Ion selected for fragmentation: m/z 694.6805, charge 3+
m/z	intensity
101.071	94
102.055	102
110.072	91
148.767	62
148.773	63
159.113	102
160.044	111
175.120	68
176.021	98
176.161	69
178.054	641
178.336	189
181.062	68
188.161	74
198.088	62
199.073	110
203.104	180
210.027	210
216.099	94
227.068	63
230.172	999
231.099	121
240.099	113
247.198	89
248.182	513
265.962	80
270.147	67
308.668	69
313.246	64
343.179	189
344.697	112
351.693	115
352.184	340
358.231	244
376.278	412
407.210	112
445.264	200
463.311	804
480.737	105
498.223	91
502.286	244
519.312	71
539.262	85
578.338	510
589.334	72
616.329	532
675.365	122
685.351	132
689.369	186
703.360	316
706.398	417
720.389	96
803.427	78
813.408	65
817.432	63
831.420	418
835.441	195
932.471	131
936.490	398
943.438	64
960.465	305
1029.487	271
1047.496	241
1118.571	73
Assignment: [TMT6plex]-QSGNSQESVTEQDSK[TMT6plex]
Probability correct: 99%
Next best: none
Molecular formula: C78[13C]8H142N22[15N]2O35; Calculated monoisotopic mass: 2081.0279 Da; Error: -3.9 ppm; Intensity explained: 65%; Bond coverage: 14 of 14; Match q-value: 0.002; Cleavage: one end was not made by the enzyme; Stretches of unproven order: none
Labelled peaks: 376.278 [y1]; 463.311 [y2]; 578.338 [y3]; 706.398 [y4]; 835.441 [y5]; 936.490 [y6]; 358.231 [b1]; 445.264 [b2]; 502.286 [b3]; 616.329 [b4]; 703.360 [b5]; 831.420 [b6]; 960.465 [b7]; 1047.496 [b8]; 689.369 [y4-17]; 344.697 [y4-18(2+)]; 817.432 [y5-18]; 685.351 [b5-18]; 813.408 [b6-18]; 943.438 [b7-17]; 1029.487 [b8-18]; 675.365 [a5]; 803.427 [a6]; 932.471 [a7]; 198.088 [SQ-18 internal]; 203.104 [TE-28 internal]; 216.099 [SQ internal]; 231.099 [TE internal]; 101.071 [Q immonium]; 102.055 [E immonium]; 230.172 [cleaved tag]

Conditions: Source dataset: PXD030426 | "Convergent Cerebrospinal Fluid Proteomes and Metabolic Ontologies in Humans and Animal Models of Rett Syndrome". Species in the dataset: Homo sapiens and Rattus norvegicus. Protease used: trypsin. Instrument: Orbitrap Fusion Lumos (fragmentation by HCD).